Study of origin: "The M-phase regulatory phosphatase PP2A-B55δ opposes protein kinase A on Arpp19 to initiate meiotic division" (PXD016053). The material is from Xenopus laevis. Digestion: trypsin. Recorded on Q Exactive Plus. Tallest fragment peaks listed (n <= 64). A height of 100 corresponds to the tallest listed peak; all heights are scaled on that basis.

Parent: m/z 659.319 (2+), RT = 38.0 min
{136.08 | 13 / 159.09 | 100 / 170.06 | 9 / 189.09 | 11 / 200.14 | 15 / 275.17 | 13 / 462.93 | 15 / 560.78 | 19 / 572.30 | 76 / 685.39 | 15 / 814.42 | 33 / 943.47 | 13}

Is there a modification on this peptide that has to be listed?
No.

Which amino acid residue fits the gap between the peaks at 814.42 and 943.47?
A residue mass of 129.04, that of glutamate (E), matches the observed gap of 129.05.

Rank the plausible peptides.
1. STWEELPAEAGK 99%

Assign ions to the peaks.
159.09 -> imm. W, 189.09 -> b2, 275.17 -> y3, 572.30 -> y6, 685.39 -> y7, 814.42 -> y8, 943.47 -> y9

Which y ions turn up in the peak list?
y3, y6, y7, y8 and y9.